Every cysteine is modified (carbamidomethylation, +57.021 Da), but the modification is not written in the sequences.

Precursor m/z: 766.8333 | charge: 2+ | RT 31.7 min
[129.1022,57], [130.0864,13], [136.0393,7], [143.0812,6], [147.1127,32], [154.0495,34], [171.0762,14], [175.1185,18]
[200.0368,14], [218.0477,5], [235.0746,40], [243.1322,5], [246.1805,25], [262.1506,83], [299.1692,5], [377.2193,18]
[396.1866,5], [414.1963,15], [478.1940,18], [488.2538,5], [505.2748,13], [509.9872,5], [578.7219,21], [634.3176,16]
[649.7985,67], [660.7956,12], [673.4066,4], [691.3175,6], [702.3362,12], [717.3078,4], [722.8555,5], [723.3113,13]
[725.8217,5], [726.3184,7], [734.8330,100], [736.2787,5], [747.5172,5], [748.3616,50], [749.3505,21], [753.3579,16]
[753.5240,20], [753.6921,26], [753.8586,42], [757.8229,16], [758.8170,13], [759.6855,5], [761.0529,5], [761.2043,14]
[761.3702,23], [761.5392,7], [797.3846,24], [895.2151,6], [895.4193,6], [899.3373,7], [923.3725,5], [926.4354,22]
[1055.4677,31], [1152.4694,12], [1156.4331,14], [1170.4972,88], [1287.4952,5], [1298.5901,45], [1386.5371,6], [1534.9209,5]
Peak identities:
y1: 147.1127
y2: 246.1805
y3: 377.2193
y4: 505.2748
y5: 634.3176
y6: 797.3846
y7: 926.4354
y8: 1055.4677
y9: 1170.4972
y10: 1298.5901
y10^2: 649.7985
y11^2: 723.3113
b2: 235.0746
b4: 478.1940
b6: 736.2787
b7: 899.3373
b9: 1156.4331
b9^2: 578.7219
b10: 1287.4952
b11: 1386.5371
y1-18: 129.1022
y1-17: 130.0864
y4-17: 488.2538
y9-18: 1152.4694
y11-64^2: 691.3175
b2-64: 171.0762
b3-64: 299.1692
b4-64: 414.1963
precursor-64^2: 734.8330
precursor-18^2: 757.8229
Candidate peptides: {"SM(+15.99)KDEEYEQMVK": "99%"}
Explained intensity: 60%
Source protein: NF-kappa-B inhibitor alpha (NFKBIA, P25963)
Position in protein: 36-47

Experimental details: This sample is of Homo sapiens origin. The spectra were recorded with HCD fragmentation.